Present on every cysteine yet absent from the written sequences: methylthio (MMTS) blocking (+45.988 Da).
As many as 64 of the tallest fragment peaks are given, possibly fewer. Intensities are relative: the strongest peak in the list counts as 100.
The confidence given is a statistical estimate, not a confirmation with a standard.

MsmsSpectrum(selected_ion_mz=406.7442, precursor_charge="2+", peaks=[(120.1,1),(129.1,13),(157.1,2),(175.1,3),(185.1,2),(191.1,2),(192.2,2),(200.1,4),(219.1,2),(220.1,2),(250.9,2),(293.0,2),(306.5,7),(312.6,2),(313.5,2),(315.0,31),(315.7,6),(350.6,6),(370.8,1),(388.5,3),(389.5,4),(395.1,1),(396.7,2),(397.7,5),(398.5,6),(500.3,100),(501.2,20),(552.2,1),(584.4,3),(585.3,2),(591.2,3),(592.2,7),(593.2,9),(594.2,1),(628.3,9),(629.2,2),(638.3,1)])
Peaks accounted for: 500.3 is y4, 315.0 is y5^2, 501.2 is y4 isotope, 628.3 is y5, 397.7 is precursor-H2O^2, 175.1 is y1, 629.2 is y5 isotope
Call: LAKPPMR
ID confidence: 95%
Modified residues: none
Formula: C36H65N11O8S
Theoretical neutral mass: 811.4738 Da
Precursor mass error: +0.0 ppm
Intensity explained: 63%
Cleavages seen: 3 of 6
From protein: Mitochondrial cytochrome c oxidase subunit VIc/VIIs domain-containing protein (BEMITA_LOCUS5535, A0A9P0F074)
Organism: Bemisia tabaci
Measured neutral mass: 811.474 Da
Residues the ladder does not order: L1-A2, P4-M6

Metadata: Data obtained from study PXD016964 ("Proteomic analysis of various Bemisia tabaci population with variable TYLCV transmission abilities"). Sample from Bemisia tabaci. Conditions of this sample: material: whole adult insects; medium: cotton seedlings. Digestion enzyme: trypsin. The mass spectrometer was LTQ Orbitrap Velos. Fragments were measured at unit resolution, so match them within 0.5 m/z.